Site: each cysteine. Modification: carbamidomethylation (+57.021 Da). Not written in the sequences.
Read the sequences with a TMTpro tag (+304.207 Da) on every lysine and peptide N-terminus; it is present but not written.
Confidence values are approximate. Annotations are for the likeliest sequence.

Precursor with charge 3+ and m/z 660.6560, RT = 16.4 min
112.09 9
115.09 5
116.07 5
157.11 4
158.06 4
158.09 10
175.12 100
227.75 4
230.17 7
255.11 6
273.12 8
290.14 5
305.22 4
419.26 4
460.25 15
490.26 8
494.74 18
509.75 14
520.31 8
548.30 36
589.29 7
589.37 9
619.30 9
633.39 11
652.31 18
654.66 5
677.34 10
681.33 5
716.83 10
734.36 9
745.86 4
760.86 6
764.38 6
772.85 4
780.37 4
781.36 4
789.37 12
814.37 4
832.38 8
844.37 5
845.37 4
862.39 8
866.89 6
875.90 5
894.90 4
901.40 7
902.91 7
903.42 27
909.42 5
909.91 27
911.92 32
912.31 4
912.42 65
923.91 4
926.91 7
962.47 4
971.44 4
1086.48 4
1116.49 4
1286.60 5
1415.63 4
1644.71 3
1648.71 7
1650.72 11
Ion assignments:
175.12 y1 +R
290.14 y2 +D
490.26 y4 +SL
619.30 y5 +E
862.39 y7 +NE
509.75 y8^2 +R
652.31 y11^2 +GLD
716.83 y12^2 +E
781.36 y13^2 +E
419.26 b1 +N
548.30 b2 +E
677.34 b3 +E
734.36 b4 +G
962.47 b6 +LD
681.33 b9^2 +RNE
745.86 b10^2 +E
789.37 b11^2 +S
903.42 b13^2 +LD
157.11 y1-H2O
158.09 y1-NH3
273.12 y2-NH3
844.37 y7-H2O
845.37 y7-NH3
1116.49 y9-NH3
1286.60 y11-NH3
1415.63 y12-NH3
780.37 b11-H2O^2
894.90 b13-NH3^2
520.31 a2
654.66 precursor-H2O^3
112.09 Imm-R-NH3
305.22 whole tag
Leading candidate: NEEGLDRNEESLDR (good)
Modified residues: only the fixed ones | Precursor error: -2.8 ppm | Backbone bonds with an ion: 11 of 13 | Measured neutral mass: 1978.946 Da | Order taken from the database: L5-D6, N8-E9

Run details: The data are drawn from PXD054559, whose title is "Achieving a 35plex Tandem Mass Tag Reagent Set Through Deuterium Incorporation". The sample comes from Homo sapiens. The sample: material: cells. The peptides come from proteins digested with trypsin. Fragmentation type: HCD.